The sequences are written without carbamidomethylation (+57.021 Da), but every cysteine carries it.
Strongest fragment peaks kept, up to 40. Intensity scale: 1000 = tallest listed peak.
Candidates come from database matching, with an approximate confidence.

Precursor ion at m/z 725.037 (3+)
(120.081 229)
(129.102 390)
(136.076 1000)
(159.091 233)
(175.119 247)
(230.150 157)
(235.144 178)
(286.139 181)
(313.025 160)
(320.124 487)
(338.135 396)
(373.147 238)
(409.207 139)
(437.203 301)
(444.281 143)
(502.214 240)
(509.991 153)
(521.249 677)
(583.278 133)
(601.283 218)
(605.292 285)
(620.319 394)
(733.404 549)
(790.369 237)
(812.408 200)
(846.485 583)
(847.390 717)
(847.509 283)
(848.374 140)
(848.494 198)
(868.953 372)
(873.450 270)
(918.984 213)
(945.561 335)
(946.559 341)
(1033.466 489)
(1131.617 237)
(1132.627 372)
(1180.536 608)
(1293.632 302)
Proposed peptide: SSYVITTKIFWGGQAETER
Posterior probability: 0.99
Runners-up: none found
Mods: none
Calculated monoisotopic mass: 2172.0851 Da
Bond coverage: 10 of 18
Protein: Voltage-gated potassium channel subunit beta-3 (KCNAB3, O43448)
Position in protein: 152-170
Species: Homo sapiens
Stretches of unproven order: S1-Y3, T6-K8, G13-Q14, A15-E18
Labelled peaks: {"y(1)": 175.119, "y(5)": 605.292, "y(7)": 790.369, "y(8)": 847.390, "y(9)": 1033.466, "y(10)": 1180.536, "y(11)": 1293.632, "y(14)++": 812.408, "y(15)++": 868.953, "b(3)": 338.135, "b(4)": 437.203, "b(3)-H2O": 320.124, "a(4)": 409.207, "int(TK)": 230.150, "int(ITTK)": 444.281, "F immonium": 120.081, "Y immonium": 136.076, "W immonium": 159.091}

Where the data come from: Sample organism: Homo sapiens. Proteins were cut into peptides with trypsin. How were the ions fragmented? By HCD.